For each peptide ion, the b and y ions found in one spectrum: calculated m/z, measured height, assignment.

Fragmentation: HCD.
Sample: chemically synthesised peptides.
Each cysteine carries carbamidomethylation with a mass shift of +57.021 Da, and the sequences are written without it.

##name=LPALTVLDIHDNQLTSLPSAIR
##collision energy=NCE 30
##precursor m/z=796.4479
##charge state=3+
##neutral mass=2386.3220
	{175.119, 14} (y_1)
	{211.144, 42} (b_2)
	{272.166, 6} (y_5++)
	{282.181, 100} (b_3)
	{288.203, 3} (y_2)
	{359.240, 3} (y_3)
	{395.265, 23} (b_4)
	{446.272, 4} (y_4)
	{496.313, 11} (b_5)
	{537.321, 4} (b_10++)
	{543.319, 98} (y_10++)
	{543.325, 98} (y_5)
	{594.835, 4} (b_11++)
	{651.856, 7} (b_12++)
	{656.409, 14} (y_6)
	{708.465, 3} (b_7)
	{715.886, 30} (b_13++)
	{726.384, 32} (y_13++)
	{743.441, 38} (y_7)
	{772.428, 8} (b_14++)
	{782.926, 43} (y_14++)
	{822.951, 3} (b_15++)
	{823.492, 16} (b_8)
	{840.439, 16} (y_15++)
	{844.489, 68} (y_8)
	{866.467, 2} (b_16++)
	{896.981, 35} (y_16++)
	{946.515, 30} (y_17++)
	{957.573, 28} (y_9)
	{997.039, 62} (y_18++)
	{1053.581, 29} (y_19++)
	{1073.635, 1} (b_10)
	{1085.631, 8} (y_10)
	{1089.100, 42} (y_20++)
	{1137.626, 7} (y_21++)
	{1199.674, 13} (y_11)
	{1314.701, 17} (y_12)
	{1430.764, 2} (b_13)
	{1451.760, 11} (y_13)
	{1564.844, 3} (y_14)
	{1679.871, 2} (y_15)
	{1792.955, 1} (y_16)

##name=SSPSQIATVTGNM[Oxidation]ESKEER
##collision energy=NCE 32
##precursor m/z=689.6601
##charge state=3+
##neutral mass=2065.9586
	{175.071, 15} (b_2)
	{175.119, 14} (y_1)
	{304.162, 21} (y_2)
	{433.204, 10} (y_3)
	{519.730, 5} (y_8++)
	{548.240, 18} (y_9++)
	{598.764, 47} (y_10++)
	{648.298, 33} (y_11++)
	{671.336, 4} (b_7)
	{698.822, 43} (y_12++)
	{734.341, 100} (y_13++)
	{777.374, 17} (y_6)
	{790.883, 57} (y_14++)
	{854.912, 20} (y_15++)
	{898.428, 45} (y_16++)
	{924.409, 5} (y_7)
	{946.955, 29} (y_17++)
	{1095.474, 24} (y_9)
	{1196.521, 36} (y_10)
	{1295.590, 5} (y_11)
	{1396.637, 8} (y_12)
	{1467.674, 9} (y_13)

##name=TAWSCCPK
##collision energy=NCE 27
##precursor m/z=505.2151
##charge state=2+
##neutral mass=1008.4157
	{147.113, 16} (y_1)
	{173.092, 35} (b_2)
	{244.166, 9} (y_2)
	{359.171, 6} (b_3)
	{404.196, 6} (y_3)
	{419.173, 54} (y_6++)
	{446.203, 6} (b_4)
	{454.691, 3} (y_7++)
	{564.227, 24} (y_4)
	{651.259, 76} (y_5)
	{837.338, 100} (y_6)
	{908.375, 8} (y_7)

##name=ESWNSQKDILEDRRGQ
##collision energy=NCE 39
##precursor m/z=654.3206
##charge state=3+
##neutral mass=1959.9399
	{147.076, 16} (y_1)
	{204.098, 1} (y_2)
	{217.082, 9} (b_2)
	{258.654, 43} (y_4++)
	{316.167, 25} (y_5++)
	{360.199, 16} (y_3)
	{380.688, 2} (y_6++)
	{437.230, 10} (y_7++)
	{493.773, 100} (y_8++)
	{516.300, 60} (y_4)
	{551.286, 36} (y_9++)
	{615.333, 33} (y_10++)
	{631.327, 6} (y_5)
	{679.363, 16} (y_11++)
	{722.879, 57} (y_12++)
	{760.370, 2} (y_6)
	{779.900, 53} (y_13++)
	{872.940, 10} (y_14++)
	{873.454, 14} (y_7)
	{907.943, 2} (b_15++)
	{916.456, 4} (y_15++)
	{986.538, 6} (y_8)
	{1101.565, 2} (y_9)

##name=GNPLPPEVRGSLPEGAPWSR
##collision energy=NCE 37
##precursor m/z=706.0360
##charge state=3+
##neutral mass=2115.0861
	{172.072, 14} (b_2)
	{175.119, 14} (y_1)
	{269.124, 19} (b_3)
	{450.222, 5} (y_8++)
	{545.283, 7} (y_4)
	{673.342, 14} (y_6)
	{706.376, 39} (y_13++)
	{819.423, 24} (y_15++)
	{867.950, 100} (y_16++)
	{899.437, 10} (y_8)
	{924.492, 6} (y_17++)
	{973.018, 8} (y_18++)
	{1156.575, 5} (y_11)

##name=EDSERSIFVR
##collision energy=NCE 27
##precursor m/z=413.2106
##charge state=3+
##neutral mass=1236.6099
	{175.119, 16} (y_1)
	{211.132, 8} (y_3++)
	{245.077, 2} (b_2)
	{274.187, 20} (y_2)
	{389.240, 19} (y_6++)
	{421.256, 100} (y_3)
	{453.761, 16} (y_7++)
	{497.277, 64} (y_8++)
	{534.340, 5} (y_4)
	{554.791, 26} (y_9++)
	{621.372, 6} (y_5)
	{704.285, 1} (b_6)

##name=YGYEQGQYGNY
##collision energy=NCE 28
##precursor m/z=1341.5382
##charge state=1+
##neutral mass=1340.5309
	{221.092, 14} (b_2)
	{296.124, 11} (y_2)
	{353.146, 9} (y_3)
	{384.155, 29} (b_3)
	{513.198, 46} (b_4)
	{516.209, 42} (y_4)
	{641.257, 61} (b_5)
	{644.267, 20} (y_5)
	{698.278, 36} (b_6)
	{701.289, 37} (y_6)
	{826.337, 100} (b_7)
	{829.348, 38} (y_7)
	{958.390, 13} (y_8)
	{989.400, 64} (b_8)
	{1046.421, 19} (b_9)
	{1121.453, 7} (y_9)
	{1160.464, 28} (b_10)
	{1178.475, 4} (y_10)

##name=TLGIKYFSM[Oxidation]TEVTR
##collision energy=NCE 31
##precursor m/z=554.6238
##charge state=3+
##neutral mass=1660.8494
	{175.119, 18} (y_1)
	{215.139, 72} (b_2)
	{272.160, 20} (b_3)
	{276.167, 17} (y_2)
	{375.235, 45} (y_3)
	{376.684, 2} (y_6++)
	{385.245, 4} (b_4)
	{504.278, 39} (y_4)
	{605.325, 80} (y_5)
	{639.313, 78} (y_10++)
	{676.403, 3} (b_6)
	{695.855, 9} (y_11++)
	{724.366, 100} (y_12++)
	{752.361, 14} (y_6)
	{780.908, 10} (y_13++)
	{823.471, 7} (b_7)
	{839.393, 43} (y_7)
	{910.503, 8} (b_8)
	{986.461, 64} (y_8)
	{1149.525, 59} (y_9)
	{1277.620, 3} (y_10)

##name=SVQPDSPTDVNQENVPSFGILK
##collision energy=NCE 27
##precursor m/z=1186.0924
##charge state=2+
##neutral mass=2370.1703
	{147.113, 3} (y_1)
	{187.108, 7} (b_2)
	{260.197, 3} (y_2)
	{315.166, 13} (b_3)
	{430.302, 9} (y_4)
	{577.371, 2} (y_5)
	{614.278, 7} (b_6)
	{664.403, 3} (y_6)
	{761.456, 77} (y_7)
	{860.524, 5} (y_8)
	{879.457, 9} (y_16++)
	{922.973, 7} (y_17++)
	{927.405, 2} (b_9)
	{974.567, 7} (y_9)
	{1026.474, 5} (b_10)
	{1029.013, 100} (y_19++)
	{1093.042, 14} (y_20++)
	{1103.609, 9} (y_10)
	{1231.668, 8} (y_11)
	{1345.711, 19} (y_12)
	{1444.779, 7} (y_13)
	{1559.806, 5} (y_14)
	{1610.729, 10} (b_15)
	{1757.907, 11} (y_16)
	{1844.939, 3} (y_17)

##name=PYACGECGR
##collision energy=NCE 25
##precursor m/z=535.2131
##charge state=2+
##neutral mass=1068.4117
	{175.119, 1} (y_1)
	{232.140, 1} (y_2)
	{261.123, 42} (b_2)
	{332.160, 22} (b_3)
	{369.637, 3} (y_6++)
	{392.171, 6} (y_3)
	{405.155, 2} (y_7++)
	{486.687, 9} (y_8++)
	{492.191, 8} (b_4)
	{521.214, 3} (y_4)
	{549.213, 1} (b_5)
	{578.235, 22} (y_5)
	{678.255, 3} (b_6)
	{738.266, 37} (y_6)
	{809.303, 100} (y_7)
	{838.286, 1} (b_7)
	{972.366, 30} (y_8)

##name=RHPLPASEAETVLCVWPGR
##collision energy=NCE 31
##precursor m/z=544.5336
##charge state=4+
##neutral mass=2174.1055
	{165.100, 6} (y_3++)
	{175.119, 37} (y_1)
	{201.124, 27} (b_5+++)
	{232.140, 4} (y_2)
	{252.656, 4} (b_4++)
	{258.140, 3} (y_4++)
	{294.167, 28} (b_2)
	{329.193, 97} (y_3)
	{336.701, 12} (b_6++)
	{387.689, 5} (y_6++)
	{444.231, 5} (y_7++)
	{444.738, 35} (b_8++)
	{480.257, 52} (b_9++)
	{504.304, 91} (b_4)
	{515.273, 100} (y_4)
	{544.778, 58} (b_10++)
	{595.302, 41} (b_11++)
	{614.341, 69} (y_5)
	{644.329, 4} (y_11++)
	{644.836, 7} (b_12++)
	{672.394, 13} (b_6)
	{701.378, 4} (b_13++)
	{774.372, 84} (y_6)
	{887.456, 38} (y_7)
	{888.469, 60} (b_8)
	{959.506, 5} (b_9)
	{1088.548, 10} (b_10)

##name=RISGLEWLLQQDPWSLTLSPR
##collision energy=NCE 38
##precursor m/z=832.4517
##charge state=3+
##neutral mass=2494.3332
	{175.119, 13} (y_1)
	{270.192, 3} (b_2)
	{272.172, 37} (y_2)
	{328.690, 1} (b_6++)
	{357.224, 2} (b_3)
	{359.204, 39} (y_3)
	{414.246, 4} (b_4)
	{421.730, 9} (b_7++)
	{472.288, 16} (y_4)
	{478.272, 5} (b_8++)
	{527.330, 13} (b_5)
	{528.795, 6} (y_9++)
	{534.814, 1} (b_9++)
	{573.336, 36} (y_5)
	{586.309, 1} (y_10++)
	{656.373, 80} (b_6)
	{662.872, 1} (b_11++)
	{686.420, 20} (y_6)
	{773.452, 47} (y_7)
	{842.452, 57} (b_7)
	{955.536, 51} (b_8)
	{959.531, 17} (y_8)
	{1056.584, 100} (y_9)
	{1068.620, 22} (b_9)
	{1171.611, 15} (y_10)
	{1196.679, 9} (b_10)
	{1299.669, 12} (y_11)
	{1324.737, 4} (b_11)
	{1427.728, 6} (y_12)
	{1439.764, 17} (b_12)
	{1540.812, 3} (y_13)

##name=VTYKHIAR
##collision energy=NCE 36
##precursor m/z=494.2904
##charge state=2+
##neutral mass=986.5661
	{175.119, 49} (y_1)
	{201.123, 15} (b_2)
	{246.156, 14} (y_2)
	{248.653, 21} (y_4++)
	{312.701, 10} (y_5++)
	{359.240, 28} (y_3)
	{394.232, 12} (y_6++)
	{444.756, 21} (y_7++)
	{496.299, 100} (y_4)
	{624.394, 51} (y_5)
	{787.457, 41} (y_6)
	{888.505, 18} (y_7)

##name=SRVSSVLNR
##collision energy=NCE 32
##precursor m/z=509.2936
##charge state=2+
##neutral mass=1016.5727
	{175.119, 69} (y_1)
	{244.140, 24} (b_2)
	{289.162, 9} (y_2)
	{402.246, 15} (y_3)
	{517.273, 13} (b_5)
	{588.346, 42} (y_5)
	{616.341, 65} (b_6)
	{675.378, 92} (y_6)
	{729.425, 46} (b_7)
	{774.447, 100} (y_7)
	{843.468, 49} (b_8)